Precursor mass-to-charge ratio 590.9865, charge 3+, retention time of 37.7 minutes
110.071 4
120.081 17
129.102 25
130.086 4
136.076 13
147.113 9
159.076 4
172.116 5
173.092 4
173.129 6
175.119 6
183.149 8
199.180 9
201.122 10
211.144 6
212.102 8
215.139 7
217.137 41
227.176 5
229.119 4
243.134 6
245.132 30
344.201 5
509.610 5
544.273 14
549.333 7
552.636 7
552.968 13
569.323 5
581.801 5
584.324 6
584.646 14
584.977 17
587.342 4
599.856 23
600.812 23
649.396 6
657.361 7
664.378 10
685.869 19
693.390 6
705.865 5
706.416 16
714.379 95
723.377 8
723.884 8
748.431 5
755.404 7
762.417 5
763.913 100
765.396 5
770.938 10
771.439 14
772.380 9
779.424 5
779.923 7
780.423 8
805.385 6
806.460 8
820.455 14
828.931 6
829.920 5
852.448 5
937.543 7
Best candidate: MLVGGIIGGHVSDRFGR
Est. probability: 99%
PTMs: none | Monoisotopic mass: 1769.9359 Da | Observed mass: 1769.938 Da
Ions assigned: 110.071 imm. H, 120.081 imm. F, 175.119 y1, 199.180 internal-II-CO, 217.137 a2, 227.176 internal-II, 245.132 b2, 344.201 b3, 509.610 y15+++, 544.273 y10++, 584.977 p-H2O+++, 600.812 y11++, 657.361 y12++, 685.869 y13++, 705.865 y14-NH3++, 714.379 y14++, 755.404 y15-NH3++, 763.913 y15++, 820.455 y16++

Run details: The sample: run type: standard. The technique used to fragment the peptides was HCD. Sample: chemically synthesised peptides.